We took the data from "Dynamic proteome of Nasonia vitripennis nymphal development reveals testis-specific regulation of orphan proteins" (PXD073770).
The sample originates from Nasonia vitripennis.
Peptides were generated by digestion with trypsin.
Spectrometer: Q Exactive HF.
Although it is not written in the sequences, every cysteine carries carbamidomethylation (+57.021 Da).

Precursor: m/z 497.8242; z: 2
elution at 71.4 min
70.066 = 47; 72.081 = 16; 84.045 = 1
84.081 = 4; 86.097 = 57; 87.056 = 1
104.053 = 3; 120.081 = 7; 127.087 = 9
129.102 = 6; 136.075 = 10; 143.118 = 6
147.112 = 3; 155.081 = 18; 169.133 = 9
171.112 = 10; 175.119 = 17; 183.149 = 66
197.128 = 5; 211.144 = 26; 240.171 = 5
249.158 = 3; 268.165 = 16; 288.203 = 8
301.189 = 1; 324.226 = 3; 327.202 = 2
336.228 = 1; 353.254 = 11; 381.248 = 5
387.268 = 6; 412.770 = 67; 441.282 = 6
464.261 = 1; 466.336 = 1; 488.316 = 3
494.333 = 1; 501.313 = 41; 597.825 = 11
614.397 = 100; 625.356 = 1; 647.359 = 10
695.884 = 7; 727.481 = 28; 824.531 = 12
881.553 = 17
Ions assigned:
imm. P 70.066
imm. V 72.081
imm. L/I 86.097
imm. N 87.056
int. GP-CO 127.087
a2 143.118
int. GP 155.081
b2 171.112
y1 175.119
int. PI-CO 183.149
int. PI 211.144
a3 240.171
b3 268.165
y2 288.203
int. PIL 324.226
int. LNV 327.202
a4 353.254
b4 381.248
y3 387.268
y7++ 412.770
y8++ 441.282
a5 466.336
b5 494.333
y4 501.313
y5 614.397
y6 727.481
y7 824.531
y8 881.553
Candidates, best first:
  LGPILNVLR 0.99
Modified residues: none; Elemental formula: C46H83N13O11; Monoisotopic mass: 993.6335 Da; Mass error: +0.3 ppm; Intensity explained: 88%; Backbone bonds with an ion: 8 of 8; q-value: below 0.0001; Measured neutral mass: 993.634 Da; Order not shown by the fragments: none